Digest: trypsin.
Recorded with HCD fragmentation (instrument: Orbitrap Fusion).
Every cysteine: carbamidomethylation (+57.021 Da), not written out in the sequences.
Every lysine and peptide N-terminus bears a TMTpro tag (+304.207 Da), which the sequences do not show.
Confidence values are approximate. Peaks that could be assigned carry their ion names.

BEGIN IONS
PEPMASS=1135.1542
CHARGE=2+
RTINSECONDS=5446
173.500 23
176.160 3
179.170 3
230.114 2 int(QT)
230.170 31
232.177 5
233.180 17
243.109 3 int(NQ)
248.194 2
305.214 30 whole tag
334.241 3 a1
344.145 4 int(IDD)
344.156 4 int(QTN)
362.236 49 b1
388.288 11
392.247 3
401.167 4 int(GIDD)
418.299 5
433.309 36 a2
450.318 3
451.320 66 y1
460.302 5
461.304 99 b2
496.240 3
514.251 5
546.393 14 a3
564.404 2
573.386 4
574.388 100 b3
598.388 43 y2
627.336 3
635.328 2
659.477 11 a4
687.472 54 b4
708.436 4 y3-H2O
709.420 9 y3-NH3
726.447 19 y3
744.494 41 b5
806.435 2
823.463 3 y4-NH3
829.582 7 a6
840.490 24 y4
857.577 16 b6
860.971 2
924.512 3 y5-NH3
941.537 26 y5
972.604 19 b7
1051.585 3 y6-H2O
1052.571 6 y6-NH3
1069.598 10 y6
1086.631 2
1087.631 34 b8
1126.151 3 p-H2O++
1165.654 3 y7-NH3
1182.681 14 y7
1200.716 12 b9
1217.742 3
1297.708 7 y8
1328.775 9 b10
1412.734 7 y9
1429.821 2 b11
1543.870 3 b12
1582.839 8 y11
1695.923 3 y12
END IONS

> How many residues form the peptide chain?
Its length is 15 residues.

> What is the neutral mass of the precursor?
2268.294 Da, i.e. (m/z − 1.00728) × 2.

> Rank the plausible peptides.
GVLLGIDDLQTNQFK
P(correct): 99%
Lower-ranked matches: n/a

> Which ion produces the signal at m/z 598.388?
The identity of the m/z 598.388 peak is y2: the last 2 residues (FK), charge 1+.

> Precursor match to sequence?
The deviation from the calculated m/z of 1135.1560 is -1.6 ppm.

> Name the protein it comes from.
IQ motif containing GTPase activating protein 2 (Iqgap2, A0A8I6AM38), residues 1490 to 1504.

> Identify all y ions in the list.
y1, y2, y3, y4, y5, y6, y7, y8, y9, y11 and y12.